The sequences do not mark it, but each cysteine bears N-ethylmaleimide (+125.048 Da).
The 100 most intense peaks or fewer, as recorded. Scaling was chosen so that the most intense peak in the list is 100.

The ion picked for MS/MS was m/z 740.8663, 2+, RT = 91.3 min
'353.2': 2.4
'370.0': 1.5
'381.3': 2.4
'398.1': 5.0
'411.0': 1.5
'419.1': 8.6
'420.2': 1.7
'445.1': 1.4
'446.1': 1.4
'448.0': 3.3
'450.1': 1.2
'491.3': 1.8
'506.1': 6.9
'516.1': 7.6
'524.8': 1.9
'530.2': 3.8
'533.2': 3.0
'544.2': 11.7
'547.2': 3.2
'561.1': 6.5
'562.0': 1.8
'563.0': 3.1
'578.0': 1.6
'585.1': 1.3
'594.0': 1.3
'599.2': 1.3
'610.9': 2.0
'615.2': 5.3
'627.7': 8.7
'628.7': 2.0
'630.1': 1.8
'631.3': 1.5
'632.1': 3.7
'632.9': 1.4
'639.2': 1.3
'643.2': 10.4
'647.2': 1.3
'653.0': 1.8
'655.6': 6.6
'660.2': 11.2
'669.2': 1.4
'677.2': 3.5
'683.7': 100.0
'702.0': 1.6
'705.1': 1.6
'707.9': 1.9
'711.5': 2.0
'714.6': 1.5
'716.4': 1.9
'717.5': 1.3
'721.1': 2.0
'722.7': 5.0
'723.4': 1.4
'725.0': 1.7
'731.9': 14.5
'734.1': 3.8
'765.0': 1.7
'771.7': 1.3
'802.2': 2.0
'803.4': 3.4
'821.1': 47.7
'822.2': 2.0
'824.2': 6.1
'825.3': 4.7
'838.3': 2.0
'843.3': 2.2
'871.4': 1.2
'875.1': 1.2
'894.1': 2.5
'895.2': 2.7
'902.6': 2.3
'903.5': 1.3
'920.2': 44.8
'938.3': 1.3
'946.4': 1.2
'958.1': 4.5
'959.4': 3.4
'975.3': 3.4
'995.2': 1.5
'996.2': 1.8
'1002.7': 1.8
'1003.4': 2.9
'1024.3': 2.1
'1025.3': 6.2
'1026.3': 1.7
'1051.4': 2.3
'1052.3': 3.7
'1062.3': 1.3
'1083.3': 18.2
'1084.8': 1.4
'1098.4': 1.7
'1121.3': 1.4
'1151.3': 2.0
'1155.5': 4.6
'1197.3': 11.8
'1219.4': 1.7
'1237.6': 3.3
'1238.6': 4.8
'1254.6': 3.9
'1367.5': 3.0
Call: IGLNYVSCSPFR
Probability: 99%
Mods: only the fixed ones
Calculated monoisotopic mass: 1479.7180 Da
Explained intensity: 42%
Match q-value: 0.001
Marked peaks: y6 = 821.1, y7 = 920.2, y8 = 1083.3, precursor-H2O++ = 731.9, y9 = 1197.3, b5-NH3 = 544.2, b6 = 660.2, b6-NH3 = 643.2, y3 = 419.1, y4 = 506.1, b5 = 561.1, b4 = 398.1, y5 = 734.1, b8 = 975.3, a5 = 533.2, y11 = 1367.5, y6 iso1 = 822.2, b5 iso1 = 562.0, y3 iso1 = 420.2

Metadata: Enzyme: trypsin. The instrument in this experiment was Orbitrap Fusion Lumos; ions were fragmented by CID. MS2 resolution: low (0.5 m/z tolerance).